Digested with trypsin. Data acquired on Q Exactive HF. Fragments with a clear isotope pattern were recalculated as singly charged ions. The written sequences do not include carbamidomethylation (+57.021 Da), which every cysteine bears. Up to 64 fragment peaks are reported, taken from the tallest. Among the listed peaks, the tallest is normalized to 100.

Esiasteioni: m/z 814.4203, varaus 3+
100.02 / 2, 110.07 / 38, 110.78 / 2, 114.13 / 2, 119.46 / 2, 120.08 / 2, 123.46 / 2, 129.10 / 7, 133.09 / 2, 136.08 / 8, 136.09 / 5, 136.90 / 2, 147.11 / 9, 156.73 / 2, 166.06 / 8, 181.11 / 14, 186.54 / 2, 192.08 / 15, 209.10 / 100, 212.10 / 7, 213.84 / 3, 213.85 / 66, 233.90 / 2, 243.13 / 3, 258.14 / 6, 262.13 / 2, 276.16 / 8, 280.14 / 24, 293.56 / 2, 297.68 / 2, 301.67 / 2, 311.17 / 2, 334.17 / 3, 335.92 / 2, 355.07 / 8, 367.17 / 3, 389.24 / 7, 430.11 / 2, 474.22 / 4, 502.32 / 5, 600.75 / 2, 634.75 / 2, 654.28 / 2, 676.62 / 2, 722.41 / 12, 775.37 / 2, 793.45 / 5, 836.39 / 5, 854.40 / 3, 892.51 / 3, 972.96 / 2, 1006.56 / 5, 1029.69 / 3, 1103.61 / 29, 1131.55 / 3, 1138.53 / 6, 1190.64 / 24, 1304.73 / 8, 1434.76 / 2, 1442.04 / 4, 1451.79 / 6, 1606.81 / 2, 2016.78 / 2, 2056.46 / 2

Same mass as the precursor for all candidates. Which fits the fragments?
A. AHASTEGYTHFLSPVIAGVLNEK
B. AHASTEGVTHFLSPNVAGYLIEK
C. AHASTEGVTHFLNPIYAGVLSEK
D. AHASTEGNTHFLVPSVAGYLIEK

(B)

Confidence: 0.99
Peak labels:
* 110.07 = immonium H
* 120.08 = immonium F
* 129.10 = y1-H2O
* 136.08 = immonium Y
* 147.11 = y1
* 181.11 = a2
* 209.10 = b2
* 212.10 = internal PN
* 243.13 = internal IE
* 258.14 = y2-H2O
* 262.13 = b3-H2O
* 276.16 = y2
* 280.14 = b3
* 311.17 = internal PNV
* 334.17 = internal GYL
* 367.17 = b4
* 389.24 = y3
* 502.32 = y4
* 654.28 = b7
* 722.41 = y6
* 775.37 = b15++
* 793.45 = y7
* 836.39 = b9-H2O
* 854.40 = b9
* 892.51 = y8
* 1006.56 = y9
* 1103.61 = y10
* 1138.53 = b11
* 1190.64 = y11